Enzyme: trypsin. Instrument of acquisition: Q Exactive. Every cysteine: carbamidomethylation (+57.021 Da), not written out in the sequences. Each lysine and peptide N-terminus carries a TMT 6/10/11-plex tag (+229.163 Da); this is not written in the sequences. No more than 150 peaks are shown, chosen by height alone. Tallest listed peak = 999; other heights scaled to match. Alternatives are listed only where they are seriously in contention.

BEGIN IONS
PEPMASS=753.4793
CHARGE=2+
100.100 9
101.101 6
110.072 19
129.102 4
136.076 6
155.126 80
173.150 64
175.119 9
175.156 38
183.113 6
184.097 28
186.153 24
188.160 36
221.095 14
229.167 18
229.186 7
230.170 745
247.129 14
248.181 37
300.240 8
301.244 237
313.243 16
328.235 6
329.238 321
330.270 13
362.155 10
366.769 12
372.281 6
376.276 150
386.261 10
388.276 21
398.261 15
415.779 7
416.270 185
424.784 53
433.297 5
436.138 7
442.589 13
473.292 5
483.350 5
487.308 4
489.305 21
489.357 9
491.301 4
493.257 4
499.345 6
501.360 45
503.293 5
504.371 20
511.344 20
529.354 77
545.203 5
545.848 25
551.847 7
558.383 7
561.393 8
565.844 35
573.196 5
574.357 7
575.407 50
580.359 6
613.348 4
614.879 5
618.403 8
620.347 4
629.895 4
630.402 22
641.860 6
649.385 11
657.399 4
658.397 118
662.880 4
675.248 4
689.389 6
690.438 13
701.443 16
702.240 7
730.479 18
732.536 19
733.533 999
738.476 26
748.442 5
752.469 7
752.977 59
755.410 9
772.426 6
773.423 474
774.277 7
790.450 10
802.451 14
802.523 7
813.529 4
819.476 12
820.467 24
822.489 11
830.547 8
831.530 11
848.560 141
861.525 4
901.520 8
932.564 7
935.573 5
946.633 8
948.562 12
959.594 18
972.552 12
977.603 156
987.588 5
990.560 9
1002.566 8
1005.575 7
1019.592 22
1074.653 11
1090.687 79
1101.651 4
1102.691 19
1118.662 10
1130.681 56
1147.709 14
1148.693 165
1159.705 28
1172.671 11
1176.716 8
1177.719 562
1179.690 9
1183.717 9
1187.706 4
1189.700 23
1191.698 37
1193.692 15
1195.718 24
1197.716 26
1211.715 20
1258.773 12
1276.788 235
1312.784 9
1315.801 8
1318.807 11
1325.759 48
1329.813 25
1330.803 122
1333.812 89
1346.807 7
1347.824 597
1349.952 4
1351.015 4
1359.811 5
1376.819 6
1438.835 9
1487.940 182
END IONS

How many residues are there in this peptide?
The peptide has 7 residues.

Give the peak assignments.
376.276: y1+ +K, 733.533: y2+ +K, 848.560: y3+ +D, 977.603: y4+ +E, 489.305: y4++, 1090.687: y5+ +I, 545.848: y5++, 1177.719: y6+ +S, 329.238: b1+ +V, 416.270: b2+ +S, 529.354: b3+ +I, 658.397: b4+ +E, 773.423: b5+ +D, 1130.681: b6+ +K, 565.844: b6++, 830.547: y3-H2O+, 831.530: y3-NH3+, 959.594: y4-H2O+, 1159.705: y6-H2O+, 580.359: y6-H2O++, 398.261: b2-H2O+, 511.344: b3-H2O+, 755.410: b5-H2O+, 301.244: a1+, 388.276: a2+, 501.360: a3+, 630.402: a4+, 1102.691: a6+, 473.292: internal DK, 230.170: intact tag

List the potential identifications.
VSIEDKK
Confidence: 0.99